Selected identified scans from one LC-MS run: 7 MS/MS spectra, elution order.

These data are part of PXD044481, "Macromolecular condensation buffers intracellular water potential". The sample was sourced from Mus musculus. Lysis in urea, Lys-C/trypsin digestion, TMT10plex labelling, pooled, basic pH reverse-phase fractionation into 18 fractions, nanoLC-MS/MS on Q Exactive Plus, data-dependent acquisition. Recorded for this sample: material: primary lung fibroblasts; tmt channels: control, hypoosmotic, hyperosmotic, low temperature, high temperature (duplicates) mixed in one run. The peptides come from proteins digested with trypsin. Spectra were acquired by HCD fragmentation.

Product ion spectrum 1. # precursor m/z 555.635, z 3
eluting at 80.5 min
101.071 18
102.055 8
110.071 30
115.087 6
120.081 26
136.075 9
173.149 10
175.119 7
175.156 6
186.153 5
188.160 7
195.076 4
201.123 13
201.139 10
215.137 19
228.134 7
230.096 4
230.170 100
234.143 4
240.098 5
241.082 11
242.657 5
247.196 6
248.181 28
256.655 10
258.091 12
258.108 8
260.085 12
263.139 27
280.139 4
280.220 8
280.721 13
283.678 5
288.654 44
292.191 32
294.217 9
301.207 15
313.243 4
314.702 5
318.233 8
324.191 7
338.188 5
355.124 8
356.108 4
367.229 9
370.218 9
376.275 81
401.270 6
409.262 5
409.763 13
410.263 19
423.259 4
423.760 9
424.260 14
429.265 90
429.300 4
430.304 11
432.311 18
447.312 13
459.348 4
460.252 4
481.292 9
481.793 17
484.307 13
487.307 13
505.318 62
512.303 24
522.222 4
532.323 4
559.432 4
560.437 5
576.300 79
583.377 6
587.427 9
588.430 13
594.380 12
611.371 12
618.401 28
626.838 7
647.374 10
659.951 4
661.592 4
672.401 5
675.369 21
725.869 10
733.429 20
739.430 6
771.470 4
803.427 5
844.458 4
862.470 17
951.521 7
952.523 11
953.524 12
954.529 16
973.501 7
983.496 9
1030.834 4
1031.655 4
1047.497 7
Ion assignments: 230.170: cleaved tag, 429.265: b2, 376.275: y1, 576.300: b3, 505.318: y2, 618.401: y3, 512.303: b3-CH4SO, 675.369: b4, 733.429: y4, 101.071: Q immonium, 862.470: y5, 301.207: b1, 487.307: y2-H2O, 611.371: b4-CH4SO, 647.374: a4, 983.496: b7-CH4SO, 102.055: E immonium, 1047.497: b7, 973.501: y6-NH3, 739.430: b5-CH4SO, 401.270: a2, 803.427: b5, 844.458: y5-H2O
Peptide candidates: {"(tmt)-AQM(ox)VQEDLEK(tmt)": "firm"}
Modified residues: a TMT 6/10/11-plex tag on the N-terminus, oxidation on M3 and a TMT 6/10/11-plex tag on K10 | Elemental formula: C65[13C]8H123N15[15N]2O24S | Order not fixed by the main ion series: none

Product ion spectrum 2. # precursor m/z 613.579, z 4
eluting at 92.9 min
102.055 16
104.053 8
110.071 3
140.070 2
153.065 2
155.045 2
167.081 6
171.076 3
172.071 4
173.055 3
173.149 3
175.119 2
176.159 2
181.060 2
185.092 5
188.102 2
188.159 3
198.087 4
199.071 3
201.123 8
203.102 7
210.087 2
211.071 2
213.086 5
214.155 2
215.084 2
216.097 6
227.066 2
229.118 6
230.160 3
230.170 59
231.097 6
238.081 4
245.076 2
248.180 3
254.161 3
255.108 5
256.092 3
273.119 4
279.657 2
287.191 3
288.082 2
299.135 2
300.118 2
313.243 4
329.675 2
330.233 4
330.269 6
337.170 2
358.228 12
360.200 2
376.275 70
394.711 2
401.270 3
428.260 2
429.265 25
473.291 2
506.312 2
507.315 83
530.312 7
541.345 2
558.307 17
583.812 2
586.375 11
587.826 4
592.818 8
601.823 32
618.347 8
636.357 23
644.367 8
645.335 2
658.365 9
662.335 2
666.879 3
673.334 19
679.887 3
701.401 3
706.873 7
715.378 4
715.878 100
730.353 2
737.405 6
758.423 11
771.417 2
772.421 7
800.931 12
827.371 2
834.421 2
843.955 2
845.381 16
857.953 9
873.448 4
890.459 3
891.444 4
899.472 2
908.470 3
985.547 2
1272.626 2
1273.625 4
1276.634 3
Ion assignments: 715.878: b10^2+, 507.315: y2, 376.275: y1, 230.170: cleaved tag, 601.823: b8^2+, 429.265: b3, 636.357: y3, 673.334: b5, 558.307: b4, 845.381: b7, 102.055: E immonium, 800.931: b12^2+, 358.228: b2, 586.375: DK(tmt)L internal, 658.365: b9^2+, 857.953: b13^2+, 618.347: y3-H2O, 592.818: b8-H2O^2+, 201.123: LD-CO internal, 104.053: M immonium, 203.102: TE-CO internal, 772.421: b11^2+, 706.873: b10-H2O^2+, 530.312: a4, 737.405: y4, 216.097: NT internal, 231.097: TE internal, 229.118: LD internal, 255.108: GNT-H2O internal, 213.086: TE-H2O internal, 172.071: GN internal, 198.087: NT-H2O internal, 891.444: y6-NH3, 273.119: GNT internal, 330.233: a2, 287.191: b1, 908.470: y6, 401.270: a3, 890.459: y6-H2O, 173.055: DG internal, 254.161: y2^2+, 701.401: DK(tmt)LD internal, 288.082: DGD internal, 227.066: ED-H2O internal, 899.472: b14-H2O^2+, 730.353: b6, 188.102: NT-CO internal, 245.076: ED internal, 645.335: a5, 834.421: y5-NH3, 360.200: y4-H2O^2+, 473.291: DK(tmt) internal, 827.371: b7-H2O
Peptide candidates: {"(tmt)-GAAEDGDK(tmt)LDIGNTEMK(tmt)": "firm"}
Modified residues: a TMT 6/10/11-plex tag on the N-terminus, a TMT 6/10/11-plex tag on K8 and a TMT 6/10/11-plex tag on K17 | Elemental formula: C95[13C]12H178N23[15N]3O36S | Order not fixed by the main ion series: none

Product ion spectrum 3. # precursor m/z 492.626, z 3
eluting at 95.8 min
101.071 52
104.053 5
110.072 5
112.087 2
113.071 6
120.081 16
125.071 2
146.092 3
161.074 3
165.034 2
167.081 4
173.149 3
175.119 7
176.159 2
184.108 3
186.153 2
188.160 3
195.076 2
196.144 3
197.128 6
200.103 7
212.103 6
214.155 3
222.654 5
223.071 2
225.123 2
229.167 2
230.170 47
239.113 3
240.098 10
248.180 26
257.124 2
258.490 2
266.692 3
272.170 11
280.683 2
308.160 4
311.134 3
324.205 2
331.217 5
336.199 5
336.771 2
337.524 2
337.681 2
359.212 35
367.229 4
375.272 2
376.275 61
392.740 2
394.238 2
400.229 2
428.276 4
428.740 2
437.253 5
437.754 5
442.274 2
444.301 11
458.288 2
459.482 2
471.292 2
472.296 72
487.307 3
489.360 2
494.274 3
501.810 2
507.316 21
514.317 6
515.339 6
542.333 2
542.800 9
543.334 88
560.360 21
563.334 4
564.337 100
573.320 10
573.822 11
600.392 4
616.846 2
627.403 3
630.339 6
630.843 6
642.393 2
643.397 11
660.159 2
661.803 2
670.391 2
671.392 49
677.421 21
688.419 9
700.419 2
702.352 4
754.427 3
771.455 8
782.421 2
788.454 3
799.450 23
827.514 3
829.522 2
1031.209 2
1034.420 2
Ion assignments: 564.337: y3, 543.334: b3, 472.296: b2, 376.275: y1, 101.071: Q immonium, 671.392: b4, 230.170: cleaved tag, 359.212: b1, 799.450: b5, 677.421: y4, 507.316: y2, 643.397: a4, 444.301: a2, 771.455: a5, 200.103: AQ internal, 515.339: a3, 104.053: M immonium, 331.217: a1, 788.454: y5-NH3, 494.274: y7-NH3^2+, 782.421: b5-NH3, 257.124: QQ internal
Peptide candidates: {"(tmt)-EIAQQLGMK(tmt)": "firm"}
Modified residues: a TMT 6/10/11-plex tag on the N-terminus and a TMT 6/10/11-plex tag on K9 | Elemental formula: C59[13C]8H116N14[15N]2O18S | Order not fixed by the main ion series: none

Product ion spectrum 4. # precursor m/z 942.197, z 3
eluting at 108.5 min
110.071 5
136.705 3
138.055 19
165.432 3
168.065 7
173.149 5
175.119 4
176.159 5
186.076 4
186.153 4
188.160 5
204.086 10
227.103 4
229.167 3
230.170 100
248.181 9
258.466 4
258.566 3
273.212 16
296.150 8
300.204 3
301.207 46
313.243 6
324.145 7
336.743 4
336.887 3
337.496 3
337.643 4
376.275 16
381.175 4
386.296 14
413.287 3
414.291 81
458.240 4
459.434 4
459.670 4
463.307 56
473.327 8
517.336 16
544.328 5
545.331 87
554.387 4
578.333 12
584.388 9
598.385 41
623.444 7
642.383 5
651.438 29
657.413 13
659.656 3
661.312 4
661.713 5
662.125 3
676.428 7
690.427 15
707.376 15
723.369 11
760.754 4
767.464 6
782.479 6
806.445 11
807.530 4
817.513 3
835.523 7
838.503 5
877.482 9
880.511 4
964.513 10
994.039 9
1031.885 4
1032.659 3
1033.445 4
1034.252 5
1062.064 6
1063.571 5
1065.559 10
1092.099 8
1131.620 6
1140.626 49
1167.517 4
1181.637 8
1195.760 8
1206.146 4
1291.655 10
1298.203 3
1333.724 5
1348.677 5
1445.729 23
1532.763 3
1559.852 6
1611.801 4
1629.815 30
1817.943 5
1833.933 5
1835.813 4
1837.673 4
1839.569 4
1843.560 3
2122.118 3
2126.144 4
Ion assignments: 230.170: cleaved tag, 545.331: b3, 414.291: b2, 463.307: y2, 1140.626: y18^2+, 301.207: b1, 598.385: b7^2+, 1629.815: y14, 651.438: PPVK(tmt) internal, 1445.729: y12, 376.275: y1, 273.212: a1, 517.336: a3, 707.376: y4, 690.427: b9^2+, 386.296: a2, 578.333: y3, 806.445: y5, 723.369: y12^2+, 1065.559: y8, 1291.655: y10, 964.513: y7, 877.482: y6, 994.039: y15^2+, 1092.099: y17^2+, 1181.637: b19^2+, 1195.760: b7, 835.523: PPVK(tmt)PS internal, 767.464: b11^2+, 1131.620: y18-H2O^2+, 1348.677: y11, 642.383: b4, 838.503: b6, 1206.146: y19^2+, 554.387: PVK(tmt) internal, 381.175: PGPE internal, 1611.801: y14-H2O, 227.103: PE internal, 760.754: y18^3+, 880.511: b13^2+, 1532.763: y13
Peptide candidates: {"(tmt)-ALMPPVK(tmt)PSPGPETSAVEDSK(tmt)": "firm"}
Modified residues: a TMT 6/10/11-plex tag on the N-terminus, a TMT 6/10/11-plex tag on K7 and a TMT 6/10/11-plex tag on K21 | Elemental formula: C117[13C]12H213N26[15N]3O38S | Order not fixed by the main ion series: P5-V6, P12-E13

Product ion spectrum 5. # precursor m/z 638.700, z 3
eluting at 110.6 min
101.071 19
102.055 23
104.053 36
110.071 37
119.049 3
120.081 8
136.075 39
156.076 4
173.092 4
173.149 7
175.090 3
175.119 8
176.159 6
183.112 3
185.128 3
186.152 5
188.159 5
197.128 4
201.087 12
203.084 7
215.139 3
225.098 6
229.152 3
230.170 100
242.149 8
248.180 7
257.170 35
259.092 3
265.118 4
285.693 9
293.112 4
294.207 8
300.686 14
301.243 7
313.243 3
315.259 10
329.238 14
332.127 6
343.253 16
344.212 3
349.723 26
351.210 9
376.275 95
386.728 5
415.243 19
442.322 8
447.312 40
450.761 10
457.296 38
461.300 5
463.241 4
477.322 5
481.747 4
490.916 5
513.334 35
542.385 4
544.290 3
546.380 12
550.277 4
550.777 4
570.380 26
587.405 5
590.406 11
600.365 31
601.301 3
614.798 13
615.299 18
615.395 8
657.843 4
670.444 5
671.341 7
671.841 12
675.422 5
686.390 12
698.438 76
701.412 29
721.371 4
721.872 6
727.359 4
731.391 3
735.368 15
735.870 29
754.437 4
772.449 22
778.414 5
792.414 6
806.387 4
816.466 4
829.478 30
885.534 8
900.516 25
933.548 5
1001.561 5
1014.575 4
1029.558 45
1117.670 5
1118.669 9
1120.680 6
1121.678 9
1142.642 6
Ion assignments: 230.170: cleaved tag, 376.275: y1, 698.438: b4, 1029.558: b7, 457.296: b2, 110.071: H immonium, 104.053: M immonium, 513.334: y2, 257.170: y2^2+, 600.365: y3, 829.478: b5, 701.412: y4, 570.380: b3, 900.516: b6, 102.055: E immonium, 772.449: y5, 101.071: Q immonium, 300.686: y3^2+, 329.238: b1, 201.087: AE internal, 351.210: y4^2+, 242.149: QL internal, 885.534: y6, 301.243: a1, 203.084: MA internal, 332.127: MAE internal, 225.098: SH internal, 1142.642: b8, 386.728: y5^2+, 1001.561: a7, 670.444: a4, 173.092: AT internal, 542.385: a3, 1014.575: y7, 754.437: y5-H2O, 185.128: LA internal, 175.090: MA-CO internal
Peptide candidates: {"(tmt)-VQLQMAELATSHK(tmt)": "firm"}
Modified residues: a TMT 6/10/11-plex tag on the N-terminus and a TMT 6/10/11-plex tag on K13 | Elemental formula: C78[13C]8H146N20[15N]2O24S | Order not fixed by the main ion series: none
Looks chimeric with: (tmt)-NAEFDRHEIQIYEEVAK(tmt), charge 4, m/z 638.09; its peaks: 447.312: y2, 544.290: b3, 546.380: y3, 675.422: y4, 806.387: b5

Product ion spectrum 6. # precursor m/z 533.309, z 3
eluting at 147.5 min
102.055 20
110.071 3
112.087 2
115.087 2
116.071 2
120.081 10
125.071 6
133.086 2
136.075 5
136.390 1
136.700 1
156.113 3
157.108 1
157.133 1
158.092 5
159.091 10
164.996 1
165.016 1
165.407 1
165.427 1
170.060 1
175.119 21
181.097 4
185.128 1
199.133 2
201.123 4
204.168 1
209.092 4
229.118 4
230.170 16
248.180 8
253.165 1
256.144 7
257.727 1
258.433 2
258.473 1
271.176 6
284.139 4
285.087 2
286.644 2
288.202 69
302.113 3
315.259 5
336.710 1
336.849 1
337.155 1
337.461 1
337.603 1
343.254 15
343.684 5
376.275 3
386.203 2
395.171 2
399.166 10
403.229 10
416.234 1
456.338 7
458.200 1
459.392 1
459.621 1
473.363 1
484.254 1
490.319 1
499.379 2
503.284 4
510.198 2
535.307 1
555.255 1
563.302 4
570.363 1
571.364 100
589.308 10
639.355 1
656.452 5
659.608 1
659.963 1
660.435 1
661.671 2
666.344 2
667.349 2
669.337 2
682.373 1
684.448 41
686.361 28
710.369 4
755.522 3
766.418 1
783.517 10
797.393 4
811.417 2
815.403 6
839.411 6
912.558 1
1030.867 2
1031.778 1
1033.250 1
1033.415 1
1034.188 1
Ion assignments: 571.364: b3, 288.202: y2, 684.448: b4, 686.361: y5, 175.119: y1, 102.055: E immonium, 230.170: cleaved tag, 343.254: b1, 589.308: y4, 399.166: PWD internal, 783.517: b5, 403.229: y3, 159.091: W immonium, 456.338: b2, 256.144: PW-CO internal, 271.176: y2-NH3, 815.403: y6, 656.452: a4, 315.259: a1, 343.684: y5^2+, 158.092: y1-NH3, 229.118: LD internal, 201.123: LD-CO internal, 284.139: PW internal, 797.393: y6-H2O, 302.113: WD internal, 755.522: a5, 669.337: y5-NH3, 112.087: R-NH3 immonium, 286.644: y4-NH3^2+, 386.203: y3-NH3, 157.108: y1-H2O, 912.558: b6
Peptide candidates: {"(tmt)-LLDLVEPWDLR": "firm"}
Modified residues: a TMT 6/10/11-plex tag on the N-terminus | Elemental formula: C72[13C]4H121N16[15N]O20 | Order not fixed by the main ion series: none

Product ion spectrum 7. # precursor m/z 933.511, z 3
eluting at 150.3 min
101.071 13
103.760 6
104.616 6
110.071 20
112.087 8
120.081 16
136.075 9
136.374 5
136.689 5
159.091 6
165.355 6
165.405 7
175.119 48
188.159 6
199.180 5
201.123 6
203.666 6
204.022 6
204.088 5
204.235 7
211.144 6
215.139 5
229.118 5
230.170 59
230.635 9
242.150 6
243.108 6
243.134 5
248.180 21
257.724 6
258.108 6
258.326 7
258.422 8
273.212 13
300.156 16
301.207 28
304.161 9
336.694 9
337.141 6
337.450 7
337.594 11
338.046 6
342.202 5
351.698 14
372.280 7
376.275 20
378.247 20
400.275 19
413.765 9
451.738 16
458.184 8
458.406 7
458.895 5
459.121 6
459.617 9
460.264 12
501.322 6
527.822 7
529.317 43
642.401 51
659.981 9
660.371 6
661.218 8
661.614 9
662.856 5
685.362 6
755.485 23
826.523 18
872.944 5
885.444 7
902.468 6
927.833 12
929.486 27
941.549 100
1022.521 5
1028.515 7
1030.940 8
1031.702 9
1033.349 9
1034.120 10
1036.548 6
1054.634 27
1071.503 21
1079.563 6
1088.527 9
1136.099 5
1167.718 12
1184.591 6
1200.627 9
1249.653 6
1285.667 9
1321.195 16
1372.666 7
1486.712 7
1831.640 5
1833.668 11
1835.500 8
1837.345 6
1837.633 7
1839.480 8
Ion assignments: 941.549: b7, 230.170: cleaved tag, 642.401: b4, 175.119: y1, 529.317: b3, 301.207: b1, 1054.634: b8, 929.486: y16^2+, 755.485: b5, 1071.503: y9-NH3, 400.275: b2, 826.523: b6, 300.156: LAD internal, 451.738: y7^2+, 351.698: y5^2+, 273.212: a1, 101.071: Q immonium, 927.833: parent-NH3^3+, 1167.718: b9, 460.264: y3, 304.161: y2, 230.635: y3^2+, 1088.527: y9, 112.087: R-NH3 immonium, 1486.712: y13-NH3, 885.444: y7-NH3, 372.280: a2, 1372.666: y12-NH3, 242.150: IQ internal, 685.362: y5-NH3, 1249.653: y22^2+, 1184.591: y10-NH3, 243.108: QN internal, 902.468: y7, 501.322: a3, 258.108: GEA internal, 201.123: VE-CO internal, 243.134: EI internal, 1022.521: y18^2+, 229.118: VE internal, 342.202: VEI internal, 872.944: y15^2+, 215.139: TL internal
Peptide candidates: {"(tmt)-AVEILADIIQNSTLGEAEIERER": "firm"}
Modified residues: a TMT 6/10/11-plex tag on the N-terminus | Elemental formula: C117[13C]4H205N32[15N]O42 | Order not fixed by the main ion series: Q10-L14, G15-E16, A17-E18, I19-E20